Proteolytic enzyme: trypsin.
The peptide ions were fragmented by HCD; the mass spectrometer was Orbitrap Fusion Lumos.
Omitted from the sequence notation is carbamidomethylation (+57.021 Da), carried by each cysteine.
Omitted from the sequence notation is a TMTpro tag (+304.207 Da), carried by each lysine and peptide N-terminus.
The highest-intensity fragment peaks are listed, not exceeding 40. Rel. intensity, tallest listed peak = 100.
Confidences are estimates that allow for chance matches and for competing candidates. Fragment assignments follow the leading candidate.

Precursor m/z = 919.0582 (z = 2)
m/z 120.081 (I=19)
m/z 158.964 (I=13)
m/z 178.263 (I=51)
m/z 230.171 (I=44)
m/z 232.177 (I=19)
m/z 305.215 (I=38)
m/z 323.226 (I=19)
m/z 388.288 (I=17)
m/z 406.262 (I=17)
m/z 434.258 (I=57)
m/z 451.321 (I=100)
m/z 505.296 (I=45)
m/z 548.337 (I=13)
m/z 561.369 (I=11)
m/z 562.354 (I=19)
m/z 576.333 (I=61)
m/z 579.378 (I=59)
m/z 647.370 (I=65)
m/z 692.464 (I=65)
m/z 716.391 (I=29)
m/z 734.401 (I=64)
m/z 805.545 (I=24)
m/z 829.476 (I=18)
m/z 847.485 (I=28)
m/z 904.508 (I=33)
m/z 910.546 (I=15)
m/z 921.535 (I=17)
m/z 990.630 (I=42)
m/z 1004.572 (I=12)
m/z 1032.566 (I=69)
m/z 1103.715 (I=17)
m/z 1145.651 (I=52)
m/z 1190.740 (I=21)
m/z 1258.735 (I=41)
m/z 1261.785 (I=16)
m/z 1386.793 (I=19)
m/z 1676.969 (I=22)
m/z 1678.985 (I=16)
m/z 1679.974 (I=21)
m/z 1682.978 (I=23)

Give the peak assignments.
tag ion at 305.22 | a1+ at 406.26 | b1+ at 434.26 | y1+ at 451.32 | b2+ at 505.30 | a3+ at 548.34 | y2-H2O+ at 561.37 | y2-NH3+ at 562.35 | b3+ at 576.33 | y2+ at 579.38 | b4+ at 647.37 | y3+ at 692.46 | b5-H2O+ at 716.39 | b5+ at 734.40 | y4+ at 805.55 | b6-H2O+ at 829.48 | b6+ at 847.49 | b7+ at 904.51 | parent-NH3++ at 910.55 | y6+ at 990.63 | a8+ at 1004.57 | b8+ at 1032.57 | y7+ at 1103.72 | b9+ at 1145.65 | y8+ at 1190.74 | b10+ at 1258.74 | y9+ at 1261.79 | b11+ at 1386.79

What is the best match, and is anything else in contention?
{"EAAASLGQILQK": 0.99}

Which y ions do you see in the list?
y1, y2, y3, y4, y6, y7, y8 and y9.

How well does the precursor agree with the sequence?
The calculated m/z is 919.0556, so the error is +2.9 ppm.

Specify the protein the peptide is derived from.
SUN domain-containing protein 2 (Sun2, Q8BJS4), residues 520 to 531; it is shared, with other genes numbering 1.

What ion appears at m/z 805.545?
m/z 805.545: y4+, the last 4 residues (ILQK), charge 1+.